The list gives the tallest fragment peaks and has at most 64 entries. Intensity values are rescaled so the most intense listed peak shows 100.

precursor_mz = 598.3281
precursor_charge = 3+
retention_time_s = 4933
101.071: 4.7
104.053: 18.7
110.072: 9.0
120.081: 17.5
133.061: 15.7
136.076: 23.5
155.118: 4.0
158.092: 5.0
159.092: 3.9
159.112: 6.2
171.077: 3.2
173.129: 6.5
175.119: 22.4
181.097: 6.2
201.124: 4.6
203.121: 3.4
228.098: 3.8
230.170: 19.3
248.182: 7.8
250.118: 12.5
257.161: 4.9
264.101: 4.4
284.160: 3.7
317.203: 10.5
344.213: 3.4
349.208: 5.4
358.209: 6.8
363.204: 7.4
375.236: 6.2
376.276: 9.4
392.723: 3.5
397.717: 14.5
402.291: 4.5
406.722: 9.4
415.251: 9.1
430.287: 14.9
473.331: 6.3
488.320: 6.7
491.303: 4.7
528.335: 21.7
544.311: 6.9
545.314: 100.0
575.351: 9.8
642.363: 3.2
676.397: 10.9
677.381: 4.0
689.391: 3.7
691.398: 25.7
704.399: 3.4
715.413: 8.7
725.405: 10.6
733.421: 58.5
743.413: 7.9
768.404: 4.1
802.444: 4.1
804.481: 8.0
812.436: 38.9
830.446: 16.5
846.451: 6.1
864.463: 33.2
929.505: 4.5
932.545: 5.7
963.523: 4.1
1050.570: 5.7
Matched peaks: y1 at 175.119; y3 at 375.236; y4 at 488.320; y5 at 575.351; y6 at 676.397; y7 at 733.421; y8 at 864.463; y9 at 963.523; y10 at 1050.570; b1 at 317.203; b2 at 430.287; b3 at 545.314; b4 at 642.363; b5 at 743.413; b6 at 830.446; b7 at 929.505; y1-NH3 at 158.092; y2-NH3 at 257.161; y3-NH3 at 358.209; y7-H2O at 715.413; y8-H2O at 846.451; b5-H2O at 725.405; b6-H2O at 812.436; a2 at 402.291; internal SL-CO at 173.129; internal SL at 201.124; imm(M) at 104.053; tag ion at 230.170
Match: [TMT6plex]-SIDPTSVMGTSLTVR
Certainty: 0.99
Lower-ranked matches: none
Modifications: a TMT 6/10/11-plex tag on the N-terminus
Formula: C73[13C]4H134N19[15N]O26S
Cleavages seen: 13 of 14
Species: Felis catus
Precursor neutral mass: 1791.962 Da
Order not shown by the fragments: T13-V14

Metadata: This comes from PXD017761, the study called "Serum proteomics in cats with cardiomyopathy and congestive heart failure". The sample was taken from Felis catus. Experimental condition: material: serum. Digest: trypsin. MS instrument: Q Exactive.